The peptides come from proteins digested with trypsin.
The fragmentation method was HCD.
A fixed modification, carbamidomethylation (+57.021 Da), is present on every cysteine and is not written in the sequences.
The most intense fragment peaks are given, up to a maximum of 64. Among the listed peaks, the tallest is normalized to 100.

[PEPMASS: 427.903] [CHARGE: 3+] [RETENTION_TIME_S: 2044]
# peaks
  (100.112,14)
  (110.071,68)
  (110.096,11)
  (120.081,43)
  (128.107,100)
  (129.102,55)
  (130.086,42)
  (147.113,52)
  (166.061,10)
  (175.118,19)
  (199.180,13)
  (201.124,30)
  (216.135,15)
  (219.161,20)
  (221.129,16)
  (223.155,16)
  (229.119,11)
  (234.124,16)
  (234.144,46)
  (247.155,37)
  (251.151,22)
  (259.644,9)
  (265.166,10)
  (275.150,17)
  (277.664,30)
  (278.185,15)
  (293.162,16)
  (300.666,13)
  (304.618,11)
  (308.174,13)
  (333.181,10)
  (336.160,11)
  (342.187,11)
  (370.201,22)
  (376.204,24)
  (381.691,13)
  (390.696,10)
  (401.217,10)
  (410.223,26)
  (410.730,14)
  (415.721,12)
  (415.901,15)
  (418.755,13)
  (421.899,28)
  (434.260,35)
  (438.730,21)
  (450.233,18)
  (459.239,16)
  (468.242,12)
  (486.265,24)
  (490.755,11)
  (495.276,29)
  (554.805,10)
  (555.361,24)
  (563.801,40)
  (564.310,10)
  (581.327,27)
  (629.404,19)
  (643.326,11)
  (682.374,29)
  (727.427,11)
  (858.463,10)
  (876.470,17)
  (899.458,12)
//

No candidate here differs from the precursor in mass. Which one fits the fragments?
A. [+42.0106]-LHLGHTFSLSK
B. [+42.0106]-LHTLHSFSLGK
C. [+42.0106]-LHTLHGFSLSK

A: [+42.0106]-LHLGHTFSLSK. Compare the matched b and y ions: 13 for A, 4 for B and 8 for C.

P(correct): 99%
Peaks accounted for:
y1+: 147.113
y2+: 234.144
y4+: 434.260
y5+: 581.327
y6+: 682.374
y7++: 410.223
y8+: 876.470
y8++: 438.730
y9++: 495.276
y10++: 563.801
y10+++: 376.204
b2+: 293.162
b5++: 300.666
b8++: 468.242
y1-H2O+: 129.102
y1-NH3+: 130.086
y2-H2O+: 216.135
y5-NH3+: 564.310
y6-NH3++: 333.181
y7-H2O++: 401.217
y8-H2O+: 858.463
y9-H2O++: 486.265
y10-H2O++: 554.805
b2-H2O+: 275.150
b6-H2O++: 342.187
b7-H2O++: 415.721
b8-H2O++: 459.239
a1+: 128.107
a2+: 265.166
p-H2O+++: 421.899
internal SL: 201.124
internal HL-CO: 223.155
internal HL: 251.151
internal HLG: 308.174
immonium H: 110.071
immonium F: 120.081